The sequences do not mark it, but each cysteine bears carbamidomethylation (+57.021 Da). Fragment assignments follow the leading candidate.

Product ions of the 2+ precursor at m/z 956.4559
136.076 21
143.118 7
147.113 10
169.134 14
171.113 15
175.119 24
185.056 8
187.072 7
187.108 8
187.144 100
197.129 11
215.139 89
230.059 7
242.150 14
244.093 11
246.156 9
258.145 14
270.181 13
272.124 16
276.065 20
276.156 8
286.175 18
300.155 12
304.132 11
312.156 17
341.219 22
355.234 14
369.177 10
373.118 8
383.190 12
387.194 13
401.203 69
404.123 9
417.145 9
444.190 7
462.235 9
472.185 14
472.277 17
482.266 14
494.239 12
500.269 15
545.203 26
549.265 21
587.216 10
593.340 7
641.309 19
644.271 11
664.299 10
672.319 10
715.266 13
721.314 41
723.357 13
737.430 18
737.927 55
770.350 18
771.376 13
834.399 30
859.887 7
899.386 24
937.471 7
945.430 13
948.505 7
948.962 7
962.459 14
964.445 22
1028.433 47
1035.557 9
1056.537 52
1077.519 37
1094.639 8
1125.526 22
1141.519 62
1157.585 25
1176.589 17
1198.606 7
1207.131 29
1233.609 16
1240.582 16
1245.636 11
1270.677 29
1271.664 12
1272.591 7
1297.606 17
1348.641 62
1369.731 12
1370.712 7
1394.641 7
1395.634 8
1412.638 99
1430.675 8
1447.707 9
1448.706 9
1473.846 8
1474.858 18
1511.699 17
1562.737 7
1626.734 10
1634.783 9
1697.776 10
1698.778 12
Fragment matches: 175.119 [y1], 187.072 [internal AD], 187.144 [a2], 197.129 [b2-H2O], 215.139 [b2], 246.156 [y2], 270.181 [internal GVI], 272.124 [internal VN[+0.9840]G], 286.175 [b3], 300.155 [internal LAD], 383.190 [b4-H2O], 401.203 [b4], 472.277 [a5], 482.266 [b5-H2O], 494.239 [y4], 500.269 [b5], 641.309 [y5], 672.319 [b7], 770.350 [y6], 771.376 [b8], 899.386 [y7], 1028.433 [y8], 1077.519 [y9-CH4SO], 1125.526 [b11-NH3], 1141.519 [y9], 1176.589 [y10-CH4SO], 1233.609 [y11-CH4SO], 1240.582 [y10], 1297.606 [y11], 1348.641 [y12-CH4SO], 1394.641 [y12-H2O], 1395.634 [y12-H2O isotope], 1412.638 [y12], 1447.707 [y13-CH4SO], 1448.706 [y13-CH4SO isotope], 1511.699 [y13], 1562.737 [y14-CH4SO], 1626.734 [y14], 1697.776 [y15], 1698.778 [y15 isotope]
Best match: TLADVN[+0.9840]GVIEEEFTM[+15.9949]AR - 99%
PTMs: deamidation on N6 and oxidation on M15; Error: +2.1 ppm; Explained intensity: 53%; Precursor neutral mass: 1910.897 Da

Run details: Organisms in this study: Homo sapiens and Mus musculus. Conditions of this sample: strain: hiPSC-derived induced neurons; material: induced neurons; time: 3 weeks; extract: postsynaptic density fraction. Enzyme: trypsin. The measurements used Q Exactive as the mass spectrometer and HCD for fragmentation.